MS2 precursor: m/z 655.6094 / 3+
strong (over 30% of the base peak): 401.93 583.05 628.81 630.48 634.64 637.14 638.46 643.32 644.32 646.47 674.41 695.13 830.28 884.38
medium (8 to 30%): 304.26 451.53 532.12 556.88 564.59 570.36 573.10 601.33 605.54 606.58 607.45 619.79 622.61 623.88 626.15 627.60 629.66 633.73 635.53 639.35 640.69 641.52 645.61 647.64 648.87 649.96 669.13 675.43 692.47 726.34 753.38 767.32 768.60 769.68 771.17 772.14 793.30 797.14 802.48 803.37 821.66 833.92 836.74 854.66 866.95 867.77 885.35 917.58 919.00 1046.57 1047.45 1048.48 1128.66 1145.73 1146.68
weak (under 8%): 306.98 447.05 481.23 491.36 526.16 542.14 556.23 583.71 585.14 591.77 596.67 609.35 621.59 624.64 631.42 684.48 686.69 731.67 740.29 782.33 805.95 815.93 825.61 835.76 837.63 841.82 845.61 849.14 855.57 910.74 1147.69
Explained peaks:
674.41 → y6
802.48 → y7
401.93 → y7^2
451.53 → y8^2
630.48 → y11^2
768.60 → y13^2
797.14 → y14^2
854.66 → y15^2
919.00 → y16^2
646.47 → b11^2
573.10 → y10^2 or b10-18^2
695.13 → y12^2 or b12^2
675.43 → y6+i
Top hit: QEDGM[Oxidation]EDQDVKPGDETR (almost certain)
Modified residues: oxidation on M5
Theoretical neutral mass: 1963.8065 Da
Error: -0.1 ppm
Cleavages seen: 8 of 16
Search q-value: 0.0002
Protein match: CHCH domain-containing protein (SELMODRAFT_411818, D8RJ47)
Species: Selaginella moellendorffii
Order not fixed by the main ion series: M5-E6, D7-D9, P12-R17

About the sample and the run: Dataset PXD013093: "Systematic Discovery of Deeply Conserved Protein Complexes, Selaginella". The sample originates from Selaginella moellendorffii. Peptides were generated by digestion with trypsin. Tandem mass spectra were obtained on Orbitrap Fusion Lumos. Expect fragment mass errors of up to 0.5 m/z.